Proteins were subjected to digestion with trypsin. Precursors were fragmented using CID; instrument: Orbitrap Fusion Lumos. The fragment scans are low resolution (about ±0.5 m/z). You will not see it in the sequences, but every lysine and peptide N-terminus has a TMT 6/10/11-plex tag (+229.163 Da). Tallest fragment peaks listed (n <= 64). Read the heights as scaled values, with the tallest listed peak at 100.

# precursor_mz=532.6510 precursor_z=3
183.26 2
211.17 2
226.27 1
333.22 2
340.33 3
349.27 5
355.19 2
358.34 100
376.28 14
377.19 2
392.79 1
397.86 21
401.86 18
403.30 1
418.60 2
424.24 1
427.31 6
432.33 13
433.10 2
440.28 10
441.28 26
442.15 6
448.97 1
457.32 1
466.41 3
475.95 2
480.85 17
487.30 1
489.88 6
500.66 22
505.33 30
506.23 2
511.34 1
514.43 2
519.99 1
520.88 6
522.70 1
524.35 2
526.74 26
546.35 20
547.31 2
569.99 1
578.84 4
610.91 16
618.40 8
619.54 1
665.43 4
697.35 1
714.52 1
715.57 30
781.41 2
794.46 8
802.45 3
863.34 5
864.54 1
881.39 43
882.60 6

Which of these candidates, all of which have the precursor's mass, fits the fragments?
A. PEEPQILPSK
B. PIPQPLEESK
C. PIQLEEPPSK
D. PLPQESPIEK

D. A count of matched b and y ions gives 3 for A, 5 for B, 4 for C and 13 for D.

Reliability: 0.99
Fragment annotation:
358.34  y4++ or y1-H2O
881.39  b6
505.33  y2
715.57  y4
441.28  b6++
526.74  precursor-H2O+++
397.86  b5++
546.35  b8++
401.86  y5++
480.85  b7-H2O++
610.91  b9++
376.28  y1
432.33  b6-H2O++
440.28  b2
618.40  y3
794.46  b5
489.88  b7++
665.43  b4
578.84  y8++
802.45  y5
466.41  y6++
506.23  y2 isotope
377.19  y1 isotope
619.54  y3 isotope